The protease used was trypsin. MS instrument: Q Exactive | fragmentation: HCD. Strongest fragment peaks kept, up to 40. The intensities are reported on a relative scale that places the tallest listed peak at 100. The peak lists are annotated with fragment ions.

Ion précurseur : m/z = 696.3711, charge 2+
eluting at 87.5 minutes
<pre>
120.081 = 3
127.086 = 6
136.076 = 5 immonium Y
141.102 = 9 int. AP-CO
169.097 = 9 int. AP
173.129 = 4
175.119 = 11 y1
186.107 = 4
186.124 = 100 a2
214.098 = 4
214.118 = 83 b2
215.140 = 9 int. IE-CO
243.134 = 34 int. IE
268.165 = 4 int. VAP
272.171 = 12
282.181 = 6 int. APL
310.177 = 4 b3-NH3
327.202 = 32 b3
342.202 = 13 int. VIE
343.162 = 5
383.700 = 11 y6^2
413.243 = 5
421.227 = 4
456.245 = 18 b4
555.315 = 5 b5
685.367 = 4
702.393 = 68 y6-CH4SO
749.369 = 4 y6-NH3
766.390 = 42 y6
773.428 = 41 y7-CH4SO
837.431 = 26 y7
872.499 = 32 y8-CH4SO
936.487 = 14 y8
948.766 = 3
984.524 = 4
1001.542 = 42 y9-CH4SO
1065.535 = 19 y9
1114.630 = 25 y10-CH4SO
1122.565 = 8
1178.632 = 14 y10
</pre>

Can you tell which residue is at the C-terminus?
R, arginine.

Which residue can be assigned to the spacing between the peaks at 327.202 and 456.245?
Here the gap is 129.043, a match for glutamate (E) with its residue mass of 129.043.

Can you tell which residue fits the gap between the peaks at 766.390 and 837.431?
Here the gap is 71.041, a match for alanine (A) with its residue mass of 71.037.

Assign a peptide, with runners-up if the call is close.
NVIEVAPLAYM[Oxidation]R
Confidence in the match: 0.99

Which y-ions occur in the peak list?
y1, y6, y7, y8, y9 and y10.

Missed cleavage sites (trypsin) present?
None present.

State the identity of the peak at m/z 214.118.
At m/z 214.118: b2, corresponding to the first 2 residues (NV), charge 1+.

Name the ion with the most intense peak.
The signal at m/z 186.124 corresponds to a2, namely the first 2 residues (NV), charge 1+, minus CO.